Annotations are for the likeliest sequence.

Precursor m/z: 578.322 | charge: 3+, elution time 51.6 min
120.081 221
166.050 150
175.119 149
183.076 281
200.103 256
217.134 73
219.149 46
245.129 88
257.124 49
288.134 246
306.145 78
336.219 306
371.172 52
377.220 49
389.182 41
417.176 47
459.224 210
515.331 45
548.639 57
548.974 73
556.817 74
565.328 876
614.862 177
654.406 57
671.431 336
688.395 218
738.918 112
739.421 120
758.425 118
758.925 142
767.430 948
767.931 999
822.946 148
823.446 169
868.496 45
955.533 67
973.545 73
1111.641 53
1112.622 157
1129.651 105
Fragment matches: 767.931 = y14 2+ isotope, 767.430 = y14 2+, 565.328 = y10 2+, 671.431 = y6, 336.219 = y6 2+, 183.076 = b2-NH3, 200.103 = b2, 288.134 = internal GTF-H2O, 120.081 = Imm-F, 688.395 = y12 2+, 459.224 = internal PFVD, 614.862 = y11 2+, 823.446 = y15-NH3 2+ isotope, 1112.622 = y10-NH3, 175.119 = y1, 822.946 = y15-NH3 2+, 758.925 = y14-H2O 2+ isotope, 739.421 = y13 2+ isotope, 758.425 = y14-H2O 2+, 738.918 = y13 2+, 1129.651 = y10, 245.129 = internal PF, 306.145 = internal GTF, 556.817 = y10-NH3 2+, 217.134 = internal PF-CO, 654.406 = y6-NH3, 1111.641 = y10-H2O, 257.124 = b3, 868.496 = y8-NH3
Shortlist:
- AQGTFVPFVDGGILRR [fairly confident]
Mods: none; Chemical formula: C79H125N23O21; Intensity explained: 91%; Bonds covered: 7 of 15; From protein: Acid phosphatase type 7 (ACP7, Q6ZNF0); Location: 74-89; Taxon: Homo sapiens; Neutral mass: 1731.944 Da

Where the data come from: Sample from Homo sapiens. The enzyme used for digestion was trypsin. Fragment ions were generated by HCD.